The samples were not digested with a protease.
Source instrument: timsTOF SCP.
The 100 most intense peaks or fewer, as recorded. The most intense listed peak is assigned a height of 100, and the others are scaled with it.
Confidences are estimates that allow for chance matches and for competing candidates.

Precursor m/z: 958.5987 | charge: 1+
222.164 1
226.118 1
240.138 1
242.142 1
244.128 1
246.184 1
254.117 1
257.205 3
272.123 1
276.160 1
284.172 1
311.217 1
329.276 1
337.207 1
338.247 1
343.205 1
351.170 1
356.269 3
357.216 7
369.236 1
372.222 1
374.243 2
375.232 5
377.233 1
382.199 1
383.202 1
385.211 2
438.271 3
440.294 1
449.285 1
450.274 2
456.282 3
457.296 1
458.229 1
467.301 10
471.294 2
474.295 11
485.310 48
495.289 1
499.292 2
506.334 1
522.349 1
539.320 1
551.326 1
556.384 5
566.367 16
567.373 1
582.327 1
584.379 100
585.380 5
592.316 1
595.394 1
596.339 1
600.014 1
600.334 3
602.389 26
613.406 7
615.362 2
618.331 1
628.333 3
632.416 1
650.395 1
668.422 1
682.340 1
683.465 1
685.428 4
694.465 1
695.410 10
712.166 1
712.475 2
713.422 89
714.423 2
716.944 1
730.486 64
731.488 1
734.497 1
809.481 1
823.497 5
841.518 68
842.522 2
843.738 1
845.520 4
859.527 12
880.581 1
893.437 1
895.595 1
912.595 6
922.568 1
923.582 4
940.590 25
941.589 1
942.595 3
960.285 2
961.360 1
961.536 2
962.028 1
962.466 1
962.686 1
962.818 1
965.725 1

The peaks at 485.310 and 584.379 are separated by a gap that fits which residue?
The gap equals 99.069 and corresponds to valine (V), which has a residue mass of 99.068.

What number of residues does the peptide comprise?
8 residues.

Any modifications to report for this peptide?
No reportable modification.

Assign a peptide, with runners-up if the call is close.
LDKKVEKV [0.99]

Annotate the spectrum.
246.184	y2
474.295	y4
602.389	y5
730.486	y6
845.520	y7
357.216	b3
485.310	b4
584.379	b5
713.422	b6
841.518	b7
456.282	y4-H2O
712.475	y6-H2O
467.301	b4-H2O
566.367	b5-H2O
695.410	b6-H2O
556.384	a5
685.428	a6
940.590	prec-H2O
244.128	internal-DK
356.269	internal-KKV
372.222	internal-DKK
471.294	internal-DKKV
567.373	b5-H2O isotope
585.380	b5 isotope
714.423	b6 isotope
731.488	y6 isotope
842.522	b7 isotope
941.589	prec-H2O isotope